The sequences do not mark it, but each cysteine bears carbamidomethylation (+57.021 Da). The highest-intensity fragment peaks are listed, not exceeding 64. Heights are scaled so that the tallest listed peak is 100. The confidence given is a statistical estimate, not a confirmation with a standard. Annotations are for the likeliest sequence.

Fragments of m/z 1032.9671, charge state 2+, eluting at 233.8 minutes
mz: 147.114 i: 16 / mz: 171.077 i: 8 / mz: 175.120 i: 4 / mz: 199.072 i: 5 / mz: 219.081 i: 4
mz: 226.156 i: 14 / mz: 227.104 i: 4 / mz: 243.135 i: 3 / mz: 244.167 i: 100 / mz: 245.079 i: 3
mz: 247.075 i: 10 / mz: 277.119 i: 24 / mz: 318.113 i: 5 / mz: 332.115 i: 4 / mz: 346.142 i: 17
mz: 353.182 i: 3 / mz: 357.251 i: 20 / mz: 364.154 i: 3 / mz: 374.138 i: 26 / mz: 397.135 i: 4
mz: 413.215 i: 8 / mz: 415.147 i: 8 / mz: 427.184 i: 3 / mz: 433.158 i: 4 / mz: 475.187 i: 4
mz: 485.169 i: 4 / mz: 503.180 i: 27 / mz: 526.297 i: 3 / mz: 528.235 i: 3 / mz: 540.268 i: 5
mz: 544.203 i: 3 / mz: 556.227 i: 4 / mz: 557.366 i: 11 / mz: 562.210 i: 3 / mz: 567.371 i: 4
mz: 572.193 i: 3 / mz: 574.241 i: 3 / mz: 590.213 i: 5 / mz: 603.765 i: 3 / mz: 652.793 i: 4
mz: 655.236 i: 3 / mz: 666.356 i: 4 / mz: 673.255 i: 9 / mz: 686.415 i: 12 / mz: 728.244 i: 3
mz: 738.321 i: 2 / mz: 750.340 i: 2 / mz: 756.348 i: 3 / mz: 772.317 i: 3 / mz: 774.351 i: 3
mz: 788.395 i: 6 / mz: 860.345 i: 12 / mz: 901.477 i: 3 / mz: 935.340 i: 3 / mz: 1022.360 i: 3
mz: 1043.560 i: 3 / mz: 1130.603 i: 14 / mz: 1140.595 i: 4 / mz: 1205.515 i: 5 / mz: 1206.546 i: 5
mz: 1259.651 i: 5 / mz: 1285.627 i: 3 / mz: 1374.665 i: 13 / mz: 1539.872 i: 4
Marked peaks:
147.114: y1 +K
244.167: y2 +P
357.251: y3 +I
557.366: y5 +SL
686.415: y6 +E
1043.560: y9 +EDI
1130.603: y10 +S
1259.651: y11 +E
1374.665: y12 +D
374.138: b3 +[Gln->pyro-Glu]-QDF
503.180: b4 +E
590.213: b5 +S
935.340: b8 +TDE
1022.360: b9 +S
226.156: y2-H2O
485.169: b4-H2O
572.193: b5-H2O
673.255: b6-H2O
199.072: a2
346.142: a3
475.187: a4
243.135: internal-IE
245.079: internal-DE
277.119: internal-FE
364.154: internal-FES
433.158: internal-ESTD
Peptide call: [Gln->pyro-Glu]-QDFESTDESEDIESLIPK, 0.99
Mods: cyclisation to pyroglutamate on the N-terminus | Error: +6.7 ppm | Intensity explained: 68% | Bonds covered: 12 of 17 | From protein: Protein POF1B (POF1B, Q8WVV4) | Species: Homo sapiens | Neutral mass: 2063.920 Da | Residues whose order the peaks leave open: Q1-F3, E10-I12, S14-L15

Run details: In terms of species, the sample is from Homo sapiens. Experimental condition: material: colon mucosa biopsy (sigmoid); clinical group: healthy control; method: nanoLC C18, Q Exactive Plus, positive DDA, label-free. The proteins underwent trypsin digestion. Fragmentation technique: HCD.